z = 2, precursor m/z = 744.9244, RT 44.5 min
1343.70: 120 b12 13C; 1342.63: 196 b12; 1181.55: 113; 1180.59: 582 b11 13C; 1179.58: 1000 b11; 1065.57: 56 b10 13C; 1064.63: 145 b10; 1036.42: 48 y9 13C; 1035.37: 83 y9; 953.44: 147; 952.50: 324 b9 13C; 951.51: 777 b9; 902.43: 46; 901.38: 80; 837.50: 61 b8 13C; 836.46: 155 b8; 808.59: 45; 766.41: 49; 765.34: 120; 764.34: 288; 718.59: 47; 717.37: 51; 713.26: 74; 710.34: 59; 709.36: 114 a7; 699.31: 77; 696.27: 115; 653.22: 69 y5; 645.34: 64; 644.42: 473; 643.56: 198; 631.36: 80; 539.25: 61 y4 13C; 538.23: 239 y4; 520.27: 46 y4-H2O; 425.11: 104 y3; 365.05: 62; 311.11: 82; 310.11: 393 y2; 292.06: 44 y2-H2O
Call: IIARPSVVDIDYK
Estimated probability: 99%
Modifications: none | Calculated mass: 1487.8348 Da | Error: -0.4 ppm | Explained intensity: 67% | Backbone bonds with an ion: 6 of 12 | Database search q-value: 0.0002 | Protein match: Uncharacterized protein (TCDM_10537, V5D2Y5) | Protein's organism: Trypanosoma cruzi | Observed mass: 1487.834 Da | Order not shown by the fragments: I1-R4, P5-V8

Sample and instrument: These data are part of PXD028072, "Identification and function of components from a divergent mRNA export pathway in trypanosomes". Taxon: Trypanosoma cruzi Dm28c. Sample conditions: strain: Dm28c; genotype: wild type. Cleaved with trypsin. The peptides were measured on LTQ Orbitrap XL ETD. MS2 resolution: low (0.5 m/z tolerance).